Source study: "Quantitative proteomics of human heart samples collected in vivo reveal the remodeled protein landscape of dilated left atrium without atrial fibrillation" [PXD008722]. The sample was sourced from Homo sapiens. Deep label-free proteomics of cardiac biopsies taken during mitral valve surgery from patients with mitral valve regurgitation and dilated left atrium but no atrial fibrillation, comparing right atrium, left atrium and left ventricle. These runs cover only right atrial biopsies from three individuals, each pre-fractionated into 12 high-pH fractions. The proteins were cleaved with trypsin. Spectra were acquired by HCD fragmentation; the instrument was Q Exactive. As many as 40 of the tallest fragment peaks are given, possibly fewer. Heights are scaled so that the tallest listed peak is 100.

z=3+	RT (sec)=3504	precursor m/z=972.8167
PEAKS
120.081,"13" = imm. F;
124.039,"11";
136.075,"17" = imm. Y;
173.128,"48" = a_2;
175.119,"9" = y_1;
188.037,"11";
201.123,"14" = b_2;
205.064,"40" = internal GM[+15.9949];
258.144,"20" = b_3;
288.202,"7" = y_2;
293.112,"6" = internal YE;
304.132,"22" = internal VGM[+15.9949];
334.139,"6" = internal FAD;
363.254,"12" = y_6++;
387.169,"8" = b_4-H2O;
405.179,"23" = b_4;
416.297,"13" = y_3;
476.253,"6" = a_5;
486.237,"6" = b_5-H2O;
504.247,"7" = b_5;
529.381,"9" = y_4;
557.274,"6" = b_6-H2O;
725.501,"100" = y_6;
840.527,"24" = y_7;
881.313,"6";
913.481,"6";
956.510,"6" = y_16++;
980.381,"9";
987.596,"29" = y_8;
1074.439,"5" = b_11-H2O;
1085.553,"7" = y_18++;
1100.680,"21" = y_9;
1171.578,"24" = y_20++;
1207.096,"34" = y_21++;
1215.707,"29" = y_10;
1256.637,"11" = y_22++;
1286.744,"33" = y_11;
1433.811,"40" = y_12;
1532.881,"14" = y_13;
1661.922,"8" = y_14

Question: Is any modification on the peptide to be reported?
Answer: Yes; oxidation on M4.

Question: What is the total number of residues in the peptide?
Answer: Residues: 26.

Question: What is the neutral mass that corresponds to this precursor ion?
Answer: 2915.428 Da, where the mass equals 3 times (m/z − 1.00728).

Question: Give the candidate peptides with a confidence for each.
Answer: TVGM[+15.9949]VAGDEESYEVFADLFDPVIKLR (confidence 99%)

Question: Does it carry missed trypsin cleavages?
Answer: Count: 1. Location: after K24.